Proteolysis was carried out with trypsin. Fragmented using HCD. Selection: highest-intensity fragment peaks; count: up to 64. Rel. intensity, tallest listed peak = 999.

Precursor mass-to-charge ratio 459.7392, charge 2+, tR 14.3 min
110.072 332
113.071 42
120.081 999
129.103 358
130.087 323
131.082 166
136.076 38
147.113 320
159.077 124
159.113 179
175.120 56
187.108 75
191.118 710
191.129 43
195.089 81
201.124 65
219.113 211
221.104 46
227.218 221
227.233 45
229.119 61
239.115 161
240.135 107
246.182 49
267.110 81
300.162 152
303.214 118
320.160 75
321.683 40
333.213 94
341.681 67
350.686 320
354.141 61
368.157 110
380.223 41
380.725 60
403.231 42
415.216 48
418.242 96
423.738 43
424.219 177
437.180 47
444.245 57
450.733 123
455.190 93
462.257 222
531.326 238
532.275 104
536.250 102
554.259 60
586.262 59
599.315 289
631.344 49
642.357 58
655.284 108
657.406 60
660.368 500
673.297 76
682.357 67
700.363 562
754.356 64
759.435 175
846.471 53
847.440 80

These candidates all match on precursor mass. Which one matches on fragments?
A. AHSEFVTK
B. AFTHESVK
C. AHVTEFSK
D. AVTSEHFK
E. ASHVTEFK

Candidate B. Number of matched b and y ions: 3 for A, 14 for B, 3 for C, 3 for D and 4 for E.

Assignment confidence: almost certain
Fragment matches: 110.072 imm H; 120.081 imm F; 129.103 y1-H2O; 130.087 y1-NH3; 147.113 y1; 159.113 internal-SV-CO; 187.108 internal-SV; 191.118 a2; 219.113 b2; 221.104 internal-TH-H2O; 239.115 internal-TH; 246.182 y2; 267.110 internal-HE; 300.162 y5 2+; 320.160 b3; 333.213 y3; 341.681 y6-H2O 2+; 350.686 y6 2+; 354.141 internal-HES; 368.157 internal-THE; 415.216 y7-H2O 2+; 424.219 y7 2+; 444.245 y4-H2O; 450.733 parent-H2O 2+; 455.190 internal-THES; 462.257 y4; 586.262 b5; 599.315 y5; 655.284 b6-H2O; 673.297 b6; 682.357 y6-H2O; 700.363 y6; 754.356 b7-H2O; 847.440 y7